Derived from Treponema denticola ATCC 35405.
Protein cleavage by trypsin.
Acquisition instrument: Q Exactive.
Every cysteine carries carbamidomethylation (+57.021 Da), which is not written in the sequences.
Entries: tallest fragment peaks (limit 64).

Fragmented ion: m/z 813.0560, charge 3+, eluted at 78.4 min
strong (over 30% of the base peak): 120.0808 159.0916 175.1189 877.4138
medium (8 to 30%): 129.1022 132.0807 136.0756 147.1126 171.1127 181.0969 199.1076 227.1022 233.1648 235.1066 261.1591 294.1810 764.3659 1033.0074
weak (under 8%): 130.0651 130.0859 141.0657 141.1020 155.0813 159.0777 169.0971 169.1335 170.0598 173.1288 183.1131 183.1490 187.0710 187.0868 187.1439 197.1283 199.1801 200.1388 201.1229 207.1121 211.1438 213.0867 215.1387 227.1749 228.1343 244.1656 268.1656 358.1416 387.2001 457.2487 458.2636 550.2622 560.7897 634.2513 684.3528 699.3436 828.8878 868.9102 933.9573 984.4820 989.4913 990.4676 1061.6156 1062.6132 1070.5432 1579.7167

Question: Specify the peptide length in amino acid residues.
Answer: A total of 20 residues.

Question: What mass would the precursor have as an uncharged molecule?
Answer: Taking the proton mass 1.00728 off the m/z and then multiplying by 3 gives 2436.146 Da.

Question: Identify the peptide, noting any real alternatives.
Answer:
1. GEWPTLPEMFEITAERYPDR, 0.99

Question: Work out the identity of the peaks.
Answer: [(175.1189, "y1"), (387.2001, "y3"), (550.2622, "y4"), (560.7897, "y9 2+"), (764.3659, "y12 2+"), (828.8878, "y13 2+"), (877.4138, "y14 2+"), (933.9573, "y15 2+"), (984.4820, "y16 2+"), (1033.0074, "y17 2+"), (187.0710, "b2"), (990.4676, "y8-NH3"), (159.0777, "a2"), (171.1127, "int PT-CO"), (181.0969, "int PT-H2O"), (183.1490, "int LP-CO"), (187.1439, "int TL-CO"), (197.1283, "int TL-H2O"), (199.1076, "int PT"), (211.1438, "int LP"), (213.0867, "int PD"), (215.1387, "int TL"), (227.1022, "int PE"), (358.1416, "int PEM"), (634.2513, "int PEMFE"), (120.0808, "imm(F)"), (136.0756, "imm(Y)"), (159.0916, "imm(W)")]

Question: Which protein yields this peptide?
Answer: Long-chain-fatty-acid--CoA ligase, putative (TDE_0942, Q73P57), residues 22 to 41.

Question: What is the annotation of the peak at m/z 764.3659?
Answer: m/z 764.3659 is y12 2+: the last 12 residues (MFEITAERYPDR), charge 2+.